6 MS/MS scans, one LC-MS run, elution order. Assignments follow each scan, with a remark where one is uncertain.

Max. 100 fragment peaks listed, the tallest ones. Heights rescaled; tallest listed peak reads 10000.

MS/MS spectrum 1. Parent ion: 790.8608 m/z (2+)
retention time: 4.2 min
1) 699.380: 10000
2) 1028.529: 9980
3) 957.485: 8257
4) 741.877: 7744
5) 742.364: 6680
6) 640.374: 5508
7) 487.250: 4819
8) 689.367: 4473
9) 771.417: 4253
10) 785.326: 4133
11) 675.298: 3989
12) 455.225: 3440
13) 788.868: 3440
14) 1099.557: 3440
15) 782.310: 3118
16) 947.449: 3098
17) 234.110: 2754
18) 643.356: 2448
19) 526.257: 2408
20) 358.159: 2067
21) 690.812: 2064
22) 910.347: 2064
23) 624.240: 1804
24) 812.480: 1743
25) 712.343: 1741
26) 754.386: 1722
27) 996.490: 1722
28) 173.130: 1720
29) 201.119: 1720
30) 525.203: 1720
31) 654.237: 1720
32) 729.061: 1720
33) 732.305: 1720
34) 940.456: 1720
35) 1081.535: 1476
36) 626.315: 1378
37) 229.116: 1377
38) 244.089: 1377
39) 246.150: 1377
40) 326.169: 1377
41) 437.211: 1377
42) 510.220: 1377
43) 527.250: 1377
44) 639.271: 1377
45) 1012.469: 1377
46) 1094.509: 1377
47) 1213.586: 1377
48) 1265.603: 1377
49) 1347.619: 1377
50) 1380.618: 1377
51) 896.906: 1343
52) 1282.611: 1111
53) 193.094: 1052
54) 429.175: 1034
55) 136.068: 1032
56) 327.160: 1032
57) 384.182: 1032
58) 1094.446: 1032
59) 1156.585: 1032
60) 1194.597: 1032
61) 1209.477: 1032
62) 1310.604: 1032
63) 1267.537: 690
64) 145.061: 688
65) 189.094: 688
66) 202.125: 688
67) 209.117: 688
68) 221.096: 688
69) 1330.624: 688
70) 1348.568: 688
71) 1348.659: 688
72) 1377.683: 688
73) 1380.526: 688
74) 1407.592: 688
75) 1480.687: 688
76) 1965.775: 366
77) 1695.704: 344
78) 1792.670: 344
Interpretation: TVS[Phospho]GGAAWQRPGVTN
Estimated confidence: 0.98
Formula: C64H102N21O24P | Intensity explained: 44% | Stretches of unproven order: T1-V2, P11-V13, T14-N15
Peak assignments:
- 234.11: y2
- 487.25: y5
- 643.36: y6
- 771.42: y7
- 957.49: y8
- 1028.53: y9
- 1099.56: y10
- 1156.59: y11
- 1213.59: y12
- 1380.62: y13
- 690.81: y13^2
- 624.24: b7
- 1347.62: b13
- 626.32: y6-17
- 754.39: y7-17
- 940.46: y8-17
- 1081.54: y10-18
- 1282.61: y13-98
- 327.16: b4-98
- 384.18: b5-98
- 455.23: b6-98
- 526.26: b7-98
- 712.34: b8-98
- 996.49: b10-98
- 173.13: a2
- 741.88: precursor-98^2

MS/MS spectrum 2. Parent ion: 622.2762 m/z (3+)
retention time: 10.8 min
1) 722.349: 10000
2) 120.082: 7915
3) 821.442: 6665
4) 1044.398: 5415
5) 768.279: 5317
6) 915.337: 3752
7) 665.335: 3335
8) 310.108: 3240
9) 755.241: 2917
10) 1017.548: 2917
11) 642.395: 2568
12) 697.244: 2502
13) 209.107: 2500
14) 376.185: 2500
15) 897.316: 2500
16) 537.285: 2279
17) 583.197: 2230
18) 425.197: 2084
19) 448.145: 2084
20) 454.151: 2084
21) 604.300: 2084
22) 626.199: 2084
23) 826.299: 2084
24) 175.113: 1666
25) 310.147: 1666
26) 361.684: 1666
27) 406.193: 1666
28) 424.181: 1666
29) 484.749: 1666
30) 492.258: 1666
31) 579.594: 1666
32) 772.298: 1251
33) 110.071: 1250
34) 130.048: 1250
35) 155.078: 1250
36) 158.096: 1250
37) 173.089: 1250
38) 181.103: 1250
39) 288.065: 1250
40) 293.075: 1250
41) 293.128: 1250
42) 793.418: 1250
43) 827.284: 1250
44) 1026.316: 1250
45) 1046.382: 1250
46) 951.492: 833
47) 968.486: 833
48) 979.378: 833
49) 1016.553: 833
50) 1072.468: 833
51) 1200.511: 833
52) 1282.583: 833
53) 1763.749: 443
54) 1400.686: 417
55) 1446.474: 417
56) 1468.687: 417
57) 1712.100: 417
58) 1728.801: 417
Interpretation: HATNLQGVFAAGDC[Glutathione]R
Estimated confidence: 0.90
Formula: C75H117N25O27S2 | Intensity explained: 44% | Stretches of unproven order: H1-A2, N4-L5, G12-D13, C14-R15
Peak assignments:
- 583.20: y2
- 755.24: y4
- 897.32: y6
- 1044.40: y7
- 209.11: b2
- 310.15: b3
- 537.29: b5
- 665.34: b6
- 722.35: b7
- 361.68: b7^2
- 821.44: b8
- 968.49: b9
- 484.75: b9^2
- 110.07: immonium H
- 120.08: immonium F

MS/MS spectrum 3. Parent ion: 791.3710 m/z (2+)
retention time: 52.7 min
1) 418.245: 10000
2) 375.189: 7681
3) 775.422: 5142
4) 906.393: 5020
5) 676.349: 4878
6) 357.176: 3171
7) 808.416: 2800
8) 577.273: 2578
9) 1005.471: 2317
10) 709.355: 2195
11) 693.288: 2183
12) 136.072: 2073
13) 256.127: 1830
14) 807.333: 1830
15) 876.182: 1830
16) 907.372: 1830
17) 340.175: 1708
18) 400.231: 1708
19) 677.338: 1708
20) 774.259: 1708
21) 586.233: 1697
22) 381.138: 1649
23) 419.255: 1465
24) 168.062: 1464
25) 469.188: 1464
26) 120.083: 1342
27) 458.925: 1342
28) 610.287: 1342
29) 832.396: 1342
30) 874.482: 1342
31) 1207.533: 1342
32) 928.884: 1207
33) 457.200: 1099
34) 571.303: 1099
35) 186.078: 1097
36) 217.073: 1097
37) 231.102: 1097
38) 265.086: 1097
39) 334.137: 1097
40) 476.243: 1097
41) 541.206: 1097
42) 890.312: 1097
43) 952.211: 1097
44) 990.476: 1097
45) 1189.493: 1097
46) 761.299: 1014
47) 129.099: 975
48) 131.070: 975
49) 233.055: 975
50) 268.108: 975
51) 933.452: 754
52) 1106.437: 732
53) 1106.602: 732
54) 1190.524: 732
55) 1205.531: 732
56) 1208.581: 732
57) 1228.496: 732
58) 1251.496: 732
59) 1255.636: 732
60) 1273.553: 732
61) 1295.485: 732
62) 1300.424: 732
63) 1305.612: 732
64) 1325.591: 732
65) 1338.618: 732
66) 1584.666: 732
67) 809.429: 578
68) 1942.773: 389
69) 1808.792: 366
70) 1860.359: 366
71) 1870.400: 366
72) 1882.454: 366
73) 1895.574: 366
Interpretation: SNS[Phospho]PELVVVTTPGTT
Estimated confidence: 0.55
Other contenders: S[Phospho]NSPELVVVTTPGTT, 0.25
Peak assignments for the first candidate:
- 375.19: y4
- 476.24: y5
- 577.27: y6
- 676.35: y7
- 775.42: y8
- 874.48: y9
- 807.33: b7
- 906.39: b8
- 1005.47: b9
- 357.18: y4-18
- 610.29: b6-98
- 709.36: b7-98
- 808.42: b8-98
- 1190.52: b11-17

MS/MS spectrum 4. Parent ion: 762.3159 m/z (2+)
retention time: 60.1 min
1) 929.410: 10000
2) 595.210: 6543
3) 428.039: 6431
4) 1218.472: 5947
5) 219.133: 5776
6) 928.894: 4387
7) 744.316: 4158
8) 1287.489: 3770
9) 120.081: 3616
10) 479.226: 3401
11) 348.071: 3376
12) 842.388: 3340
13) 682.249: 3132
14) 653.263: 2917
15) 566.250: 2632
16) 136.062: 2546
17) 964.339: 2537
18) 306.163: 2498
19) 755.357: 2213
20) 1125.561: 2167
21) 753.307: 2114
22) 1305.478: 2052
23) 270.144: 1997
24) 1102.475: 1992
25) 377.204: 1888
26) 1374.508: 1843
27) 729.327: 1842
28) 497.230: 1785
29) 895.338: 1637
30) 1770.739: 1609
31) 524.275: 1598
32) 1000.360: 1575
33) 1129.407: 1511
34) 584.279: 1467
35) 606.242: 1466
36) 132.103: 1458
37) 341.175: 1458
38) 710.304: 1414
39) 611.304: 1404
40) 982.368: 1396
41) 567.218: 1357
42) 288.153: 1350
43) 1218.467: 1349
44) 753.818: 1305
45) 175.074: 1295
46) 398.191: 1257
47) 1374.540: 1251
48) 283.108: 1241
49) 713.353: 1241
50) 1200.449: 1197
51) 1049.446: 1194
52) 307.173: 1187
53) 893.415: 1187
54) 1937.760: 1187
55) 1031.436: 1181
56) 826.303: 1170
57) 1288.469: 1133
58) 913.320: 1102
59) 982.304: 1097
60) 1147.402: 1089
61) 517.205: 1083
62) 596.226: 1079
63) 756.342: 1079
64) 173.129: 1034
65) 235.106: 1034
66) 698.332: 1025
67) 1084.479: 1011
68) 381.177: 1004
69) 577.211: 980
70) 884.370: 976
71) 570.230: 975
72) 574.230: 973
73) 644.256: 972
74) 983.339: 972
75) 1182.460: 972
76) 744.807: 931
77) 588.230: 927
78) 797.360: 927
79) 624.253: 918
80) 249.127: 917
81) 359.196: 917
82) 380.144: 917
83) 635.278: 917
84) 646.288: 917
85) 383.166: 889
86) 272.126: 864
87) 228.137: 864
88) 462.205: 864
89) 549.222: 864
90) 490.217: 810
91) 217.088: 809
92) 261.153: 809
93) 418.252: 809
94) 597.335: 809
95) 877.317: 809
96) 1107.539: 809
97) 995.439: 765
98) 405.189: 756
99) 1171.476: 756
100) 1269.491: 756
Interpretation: SGSS[Phospho]PVSSGSSFASSL
Estimated confidence: 0.85
Other contenders: SGS[Phospho]SPVSSGSSFASSL, 0.10
Formula: C59H95N16O29P | Intensity explained: 44% | Stretches of unproven order: S1-S4, P5-V6
Peak assignments for the first candidate:
- 132.10: y1
- 219.13: y2
- 306.16: y3
- 377.20: y4
- 524.28: y5
- 611.30: y6
- 698.33: y7
- 755.36: y8
- 842.39: y9
- 929.41: y10
- 1125.56: y12
- 595.21: b6
- 682.25: b7
- 826.30: b9
- 913.32: b10
- 1000.36: b11
- 1218.47: b13
- 1305.48: b14
- 288.15: y3-18
- 359.20: y4-18
- 1107.54: y12-18
- 497.23: b6-98
- 577.21: b6-18
- 982.37: b11-18
- 1049.45: b12-98
- 1129.41: b12-18
- 1200.45: b13-18
- 1287.49: b14-18
- 1374.51: b15-18
- 567.22: a6
- 753.31: precursor-18^2
- 753.82: precursor-17^2
- 235.11: int. SF
- 120.08: immonium F

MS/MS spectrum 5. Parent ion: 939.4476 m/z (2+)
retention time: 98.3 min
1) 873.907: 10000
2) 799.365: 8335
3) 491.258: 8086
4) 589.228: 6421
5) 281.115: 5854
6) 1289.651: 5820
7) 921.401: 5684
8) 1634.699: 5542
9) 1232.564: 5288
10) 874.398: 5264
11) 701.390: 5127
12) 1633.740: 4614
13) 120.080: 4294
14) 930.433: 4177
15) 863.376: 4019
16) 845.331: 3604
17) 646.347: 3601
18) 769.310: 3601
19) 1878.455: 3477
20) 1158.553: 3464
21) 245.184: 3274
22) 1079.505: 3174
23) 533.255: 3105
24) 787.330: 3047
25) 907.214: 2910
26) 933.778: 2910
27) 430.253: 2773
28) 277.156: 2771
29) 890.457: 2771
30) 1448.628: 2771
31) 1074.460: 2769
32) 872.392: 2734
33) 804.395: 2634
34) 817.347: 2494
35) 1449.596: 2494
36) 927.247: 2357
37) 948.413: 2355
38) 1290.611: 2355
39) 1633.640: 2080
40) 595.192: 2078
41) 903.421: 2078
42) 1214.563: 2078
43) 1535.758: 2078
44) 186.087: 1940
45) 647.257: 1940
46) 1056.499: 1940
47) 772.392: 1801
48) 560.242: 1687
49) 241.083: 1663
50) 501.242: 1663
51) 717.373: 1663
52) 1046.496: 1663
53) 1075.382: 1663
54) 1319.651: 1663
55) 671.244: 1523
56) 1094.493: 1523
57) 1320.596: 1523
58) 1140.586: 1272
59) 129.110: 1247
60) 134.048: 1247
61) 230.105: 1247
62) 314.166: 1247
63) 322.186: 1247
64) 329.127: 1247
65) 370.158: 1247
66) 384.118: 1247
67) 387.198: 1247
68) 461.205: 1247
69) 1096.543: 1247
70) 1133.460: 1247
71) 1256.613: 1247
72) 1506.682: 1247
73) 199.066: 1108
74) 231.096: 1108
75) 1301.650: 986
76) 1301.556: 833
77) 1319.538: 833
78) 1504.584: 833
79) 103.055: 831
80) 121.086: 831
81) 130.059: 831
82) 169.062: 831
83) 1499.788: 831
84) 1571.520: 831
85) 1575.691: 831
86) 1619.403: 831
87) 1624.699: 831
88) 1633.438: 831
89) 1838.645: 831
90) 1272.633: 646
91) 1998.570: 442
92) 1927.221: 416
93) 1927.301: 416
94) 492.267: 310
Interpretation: GPGS[Phospho]PLPISTSSASEGQLL
Estimated confidence: 0.85
Formula: C77H129N20O32P | Intensity explained: 36% | Stretches of unproven order: G1-S4, P5-L6, P7-I8, S9-S11, S14-E15, G16-Q17
Peak assignments:
- 245.18: y2
- 646.35: y6
- 717.37: y7
- 804.40: y8
- 1079.51: y11
- 1289.65: y13
- 1499.79: y15
- 589.23: b6
- 799.37: b8
- 1074.46: b11
- 1232.56: b13
- 1448.63: b15
- 1633.74: b17
- 874.40: y9-17
- 1272.63: y13-17
- 491.26: b6-98
- 701.39: b8-98
- 1214.56: b13-18
- 1301.56: b14-18
- 1535.76: b17-98
- 890.46: precursor-98^2
- 930.43: precursor-18^2

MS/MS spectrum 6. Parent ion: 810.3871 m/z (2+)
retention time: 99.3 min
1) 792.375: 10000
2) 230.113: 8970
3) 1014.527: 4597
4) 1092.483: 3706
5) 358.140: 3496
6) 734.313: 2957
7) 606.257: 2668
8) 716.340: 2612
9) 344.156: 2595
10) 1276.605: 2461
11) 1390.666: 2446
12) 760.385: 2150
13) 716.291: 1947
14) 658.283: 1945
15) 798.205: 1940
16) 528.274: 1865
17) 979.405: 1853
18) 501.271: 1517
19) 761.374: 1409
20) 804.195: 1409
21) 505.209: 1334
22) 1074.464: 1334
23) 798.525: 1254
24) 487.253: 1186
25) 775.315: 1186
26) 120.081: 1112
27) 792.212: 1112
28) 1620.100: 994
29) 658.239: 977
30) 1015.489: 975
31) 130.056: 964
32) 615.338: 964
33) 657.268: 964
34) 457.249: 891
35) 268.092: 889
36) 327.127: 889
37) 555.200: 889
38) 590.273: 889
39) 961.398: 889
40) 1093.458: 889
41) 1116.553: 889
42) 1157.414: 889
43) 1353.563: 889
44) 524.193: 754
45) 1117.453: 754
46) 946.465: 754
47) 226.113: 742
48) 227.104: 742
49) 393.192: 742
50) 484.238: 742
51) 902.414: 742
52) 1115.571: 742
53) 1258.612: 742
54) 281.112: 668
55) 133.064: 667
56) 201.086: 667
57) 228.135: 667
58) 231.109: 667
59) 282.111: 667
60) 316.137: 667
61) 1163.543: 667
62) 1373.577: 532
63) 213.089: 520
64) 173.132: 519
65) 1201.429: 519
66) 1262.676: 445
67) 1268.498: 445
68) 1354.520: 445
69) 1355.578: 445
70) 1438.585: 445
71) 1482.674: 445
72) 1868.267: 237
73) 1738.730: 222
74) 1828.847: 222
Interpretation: NDQFTPEFIAINPN
Estimated confidence: 0.99
Formula: C73H106N18O24 | Intensity explained: 43% | Stretches of unproven order: N1-Q3, P6-F8, P13-N14
Peak assignments:
- 230.11: y2
- 344.16: y3
- 457.25: y4
- 528.27: y5
- 1014.53: y9
- 1115.57: y10
- 358.14: b3
- 505.21: b4
- 606.26: b5
- 979.41: b8
- 1092.48: b9
- 1163.54: b10
- 1276.61: b11
- 1390.67: b12
- 213.09: y2-17
- 327.13: y3-17
- 961.40: b8-18
- 1258.61: b11-18
- 227.10: int. PE
- 228.14: int. IN
- 487.25: int. PEFI
- 120.08: immonium F

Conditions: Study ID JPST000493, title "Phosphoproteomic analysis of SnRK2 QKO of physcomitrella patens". The sample: organism: Physcomitrella patens. Proteins were subjected to digestion with trypsin. For these measurements the instrument was TripleTOF 5600.